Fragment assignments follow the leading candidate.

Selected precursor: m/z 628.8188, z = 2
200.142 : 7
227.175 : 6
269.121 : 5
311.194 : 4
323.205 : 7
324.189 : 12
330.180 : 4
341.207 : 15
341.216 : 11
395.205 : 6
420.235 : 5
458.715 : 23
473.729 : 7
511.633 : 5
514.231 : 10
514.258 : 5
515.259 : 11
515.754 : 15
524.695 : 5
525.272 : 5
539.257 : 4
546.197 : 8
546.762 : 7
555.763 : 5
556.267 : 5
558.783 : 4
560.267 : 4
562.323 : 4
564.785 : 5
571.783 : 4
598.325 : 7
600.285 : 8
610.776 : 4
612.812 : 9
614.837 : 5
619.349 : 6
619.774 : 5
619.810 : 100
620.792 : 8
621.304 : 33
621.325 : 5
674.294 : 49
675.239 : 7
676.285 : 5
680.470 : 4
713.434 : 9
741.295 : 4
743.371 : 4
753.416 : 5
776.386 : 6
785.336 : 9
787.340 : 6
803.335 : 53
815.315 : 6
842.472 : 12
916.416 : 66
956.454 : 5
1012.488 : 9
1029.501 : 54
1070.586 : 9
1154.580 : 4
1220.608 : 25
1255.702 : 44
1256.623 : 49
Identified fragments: {"y4": 514.258, "y5": 674.294, "y6": 803.335, "y7": 916.416, "y7++": 458.715, "y8": 1029.501, "y8++": 515.259, "y9++": 564.785, "b3": 341.216, "b6": 743.371, "b9++": 555.763, "y3-H2O": 395.205, "y6-H2O": 785.336, "y8-NH3": 1012.488, "y9-NH3++": 556.267, "b3-H2O": 323.205, "b3-NH3": 324.189, "b8-NH3": 956.454, "b9-H2O++": 546.762, "a2": 200.142, "precursor-H2O++": 619.810, "precursor": 1256.623, "IL internal": 227.175}
Candidate: QVILEC[+57.0215]TEHK, 99%
PTMs: carbamidomethylation on C6
Chemical formula: C53H89N15O18S
Monoisotopic mass: 1255.6231 Da
Precursor error: -0.0 ppm
Intensity explained: 60%
Cleavages seen: 7 of 9
Protein: Large ribosomal subunit protein bL33 (rpmG, A5F9Z0)
Location: 9-18
Taxon: Flavobacterium johnsoniae
Observed mass: 1255.623 Da
Order taken from the database: T7-H9

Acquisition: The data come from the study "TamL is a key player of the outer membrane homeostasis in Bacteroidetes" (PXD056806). Sample species: Flavobacterium johnsoniae. The proteins were cleaved with trypsin. What were the spectra measured on? timsTOF Pro.